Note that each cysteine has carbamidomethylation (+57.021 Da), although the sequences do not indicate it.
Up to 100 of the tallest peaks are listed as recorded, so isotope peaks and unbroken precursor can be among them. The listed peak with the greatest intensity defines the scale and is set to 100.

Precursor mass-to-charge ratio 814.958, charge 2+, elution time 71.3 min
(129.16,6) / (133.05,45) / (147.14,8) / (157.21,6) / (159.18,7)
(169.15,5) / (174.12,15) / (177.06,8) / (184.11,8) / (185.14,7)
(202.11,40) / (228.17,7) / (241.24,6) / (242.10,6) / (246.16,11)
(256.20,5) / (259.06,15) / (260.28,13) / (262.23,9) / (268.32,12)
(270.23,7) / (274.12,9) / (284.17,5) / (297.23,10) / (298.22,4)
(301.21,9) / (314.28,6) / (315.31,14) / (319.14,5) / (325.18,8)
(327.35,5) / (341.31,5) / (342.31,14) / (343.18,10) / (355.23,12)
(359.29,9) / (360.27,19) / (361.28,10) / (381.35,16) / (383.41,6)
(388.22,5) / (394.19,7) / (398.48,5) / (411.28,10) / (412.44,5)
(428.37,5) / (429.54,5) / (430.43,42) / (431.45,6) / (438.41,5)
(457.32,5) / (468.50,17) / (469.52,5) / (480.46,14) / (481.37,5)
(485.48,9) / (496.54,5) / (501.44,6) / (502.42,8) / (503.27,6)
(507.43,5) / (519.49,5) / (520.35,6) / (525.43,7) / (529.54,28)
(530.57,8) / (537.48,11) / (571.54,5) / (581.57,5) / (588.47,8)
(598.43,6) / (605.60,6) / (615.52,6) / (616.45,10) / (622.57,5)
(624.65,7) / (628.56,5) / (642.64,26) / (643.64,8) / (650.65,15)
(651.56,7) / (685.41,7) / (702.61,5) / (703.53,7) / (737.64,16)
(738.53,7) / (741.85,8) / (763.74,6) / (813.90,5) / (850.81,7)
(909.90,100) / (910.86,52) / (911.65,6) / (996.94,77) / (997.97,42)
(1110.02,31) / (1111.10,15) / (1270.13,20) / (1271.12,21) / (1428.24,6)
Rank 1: NSGTCLSPAVIVGLLK (confidence 0.99)
Share of listed intensity explained: 52%; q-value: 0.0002; Observed mass: 1627.901 Da
Annotation:
| m/z | ion |
|---|---|
| 147.14 | y1 |
| 430.43 | y4 |
| 529.54 | y5 |
| 642.64 | y6 |
| 741.85 | y7 |
| 909.90 | y9 |
| 996.94 | y10 |
| 1110.02 | y11 |
| 1270.13 | y12 |
| 202.11 | b2 |
| 259.06 | b3 |
| 360.27 | b4 |
| 520.35 | b5 |
| 624.65 | y6-H2O |
| 184.11 | b2-H2O |
| 241.24 | b3-H2O |
| 342.31 | b4-H2O |
| 502.42 | b5-H2O |
| 615.52 | b6-H2O |
| 616.45 | b6-NH3 |
| 703.53 | b7-NH3 |
| 174.12 | a2 |
| 431.45 | y4 13C |
| 530.57 | y5 13C |
| 643.64 | y6 13C |
| 910.86 | y9 13C |
| 997.97 | y10 13C |
| 1111.10 | y11 13C |

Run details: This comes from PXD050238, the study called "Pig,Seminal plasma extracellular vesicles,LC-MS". Sample source (organism): Sus scrofa domesticus. Sample conditions: strain: Yorkshire; material: seminal plasma extracellular vesicles; extract: ultracentrifugation-isolated vesicles, urea lysis, FASP trypsin digest. Proteins were cut into peptides with trypsin. Acquisition: HCD on Orbitrap Fusion. Low-resolution MS/MS; allow 0.5 m/z on fragment masses.